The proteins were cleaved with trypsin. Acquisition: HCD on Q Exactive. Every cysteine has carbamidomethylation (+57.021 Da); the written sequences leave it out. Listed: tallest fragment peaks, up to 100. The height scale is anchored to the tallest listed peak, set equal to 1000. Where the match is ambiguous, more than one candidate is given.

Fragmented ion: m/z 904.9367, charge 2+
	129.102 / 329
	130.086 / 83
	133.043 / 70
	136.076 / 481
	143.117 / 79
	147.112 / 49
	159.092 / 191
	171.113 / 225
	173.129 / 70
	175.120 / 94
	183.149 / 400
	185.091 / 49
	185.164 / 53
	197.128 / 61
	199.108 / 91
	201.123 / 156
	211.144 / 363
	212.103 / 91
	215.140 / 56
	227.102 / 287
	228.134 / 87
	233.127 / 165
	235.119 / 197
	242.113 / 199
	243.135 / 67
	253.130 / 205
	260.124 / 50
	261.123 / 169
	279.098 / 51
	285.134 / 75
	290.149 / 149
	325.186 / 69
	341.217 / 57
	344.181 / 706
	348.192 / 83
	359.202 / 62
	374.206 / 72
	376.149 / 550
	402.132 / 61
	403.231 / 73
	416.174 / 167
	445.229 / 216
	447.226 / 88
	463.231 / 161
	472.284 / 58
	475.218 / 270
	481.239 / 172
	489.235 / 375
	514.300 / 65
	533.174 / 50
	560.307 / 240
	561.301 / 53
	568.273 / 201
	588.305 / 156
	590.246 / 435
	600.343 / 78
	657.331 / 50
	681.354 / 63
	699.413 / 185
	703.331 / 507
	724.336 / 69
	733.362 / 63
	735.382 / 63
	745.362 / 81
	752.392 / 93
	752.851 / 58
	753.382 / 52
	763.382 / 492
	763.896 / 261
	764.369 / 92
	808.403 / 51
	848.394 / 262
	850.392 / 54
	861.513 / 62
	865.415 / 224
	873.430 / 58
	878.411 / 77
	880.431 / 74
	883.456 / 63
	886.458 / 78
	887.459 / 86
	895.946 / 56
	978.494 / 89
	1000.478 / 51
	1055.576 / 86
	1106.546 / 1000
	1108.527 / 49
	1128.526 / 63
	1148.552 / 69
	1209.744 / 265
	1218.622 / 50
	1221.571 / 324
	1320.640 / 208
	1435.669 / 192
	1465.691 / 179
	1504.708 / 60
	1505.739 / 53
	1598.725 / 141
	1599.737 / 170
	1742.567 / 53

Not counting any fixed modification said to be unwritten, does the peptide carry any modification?
None.

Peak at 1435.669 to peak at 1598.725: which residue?
Observed difference: 163.056. Matching residue: tyrosine (Y). Residue mass: 163.063.

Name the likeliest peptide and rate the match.
1) LPYDVDPEQALSHPEV (prob. 0.99)

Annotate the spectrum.
136.076  immonium Y
173.129  int(LS-CO)
183.149  a2
199.108  int(PE-CO)
201.123  int(LS)
211.144  b2
227.102  int(PE)
233.127  int(PY-CO)
235.119  int(HP)
261.123  int(PY)
279.098  int(YD)
344.181  y3
374.206  b3
376.149  int(PYD)
463.231  y4-H2O
475.218  int(PYDV)
481.239  y4
489.235  b4
560.307  a5
568.273  y5
588.305  b5
590.246  int(PYDVD)
681.354  y6
703.331  b6
752.392  y7
848.394  y15^2
1106.546  y10
1128.526  b10
1221.571  y11
1320.640  y12
1435.669  y13
1465.691  b13
1598.725  y14
1599.737  y14 iso1

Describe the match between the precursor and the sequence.
A theoretical m/z of 904.9387 puts the error at -2.2 ppm.

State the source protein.
Ras-GAP domain-containing protein (NEMVEDRAFT_v1g218988, A7SXE3), residues 200 to 215.